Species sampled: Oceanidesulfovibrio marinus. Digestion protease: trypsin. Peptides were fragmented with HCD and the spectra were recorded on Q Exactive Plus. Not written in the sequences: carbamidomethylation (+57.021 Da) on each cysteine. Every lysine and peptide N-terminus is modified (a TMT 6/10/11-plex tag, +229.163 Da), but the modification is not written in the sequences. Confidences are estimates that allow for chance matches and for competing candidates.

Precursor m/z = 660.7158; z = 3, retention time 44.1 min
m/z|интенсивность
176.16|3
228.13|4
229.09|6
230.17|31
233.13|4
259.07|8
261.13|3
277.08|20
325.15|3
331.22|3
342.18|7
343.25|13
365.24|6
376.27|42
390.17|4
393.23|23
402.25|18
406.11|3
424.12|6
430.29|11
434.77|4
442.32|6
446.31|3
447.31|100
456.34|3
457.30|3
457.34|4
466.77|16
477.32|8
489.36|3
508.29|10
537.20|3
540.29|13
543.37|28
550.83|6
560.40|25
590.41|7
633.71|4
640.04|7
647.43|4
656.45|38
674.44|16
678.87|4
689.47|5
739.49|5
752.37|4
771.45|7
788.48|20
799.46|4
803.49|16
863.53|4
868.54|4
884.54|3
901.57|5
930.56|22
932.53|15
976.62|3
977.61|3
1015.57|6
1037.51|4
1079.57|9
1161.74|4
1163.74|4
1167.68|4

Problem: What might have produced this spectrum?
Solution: {"TVILM[+15.9949]EM[+15.9949]INNIAK": "99%"}

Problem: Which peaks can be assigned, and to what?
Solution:
228.13,int(IN)
229.09,int(NN)
230.17,intact tag
233.13,int(LM[+15.9949]-CO)
259.07,int(M[+15.9949]E-H2O)
261.13,int(LM[+15.9949])
277.08,int(M[+15.9949]E)
331.22,b1
342.18,int(INN)
376.27,y1
390.17,int(LM[+15.9949]E)
406.11,int(M[+15.9949]EM[+15.9949]-H2O)
424.12,int(M[+15.9949]EM[+15.9949])
430.29,b2
447.31,y2
537.20,int(LM[+15.9949]EM[+15.9949])
543.37,b3
560.40,y3
656.45,b4
674.44,y4
739.49,b5-CH4SO
771.45,y5-NH3
788.48,y5
803.49,b5
868.54,b6-CH4SO
884.54,y6-NH3
901.57,y6
932.53,b6
1015.57,b7-CH4SO
1079.57,b7

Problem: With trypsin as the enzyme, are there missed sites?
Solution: There are none.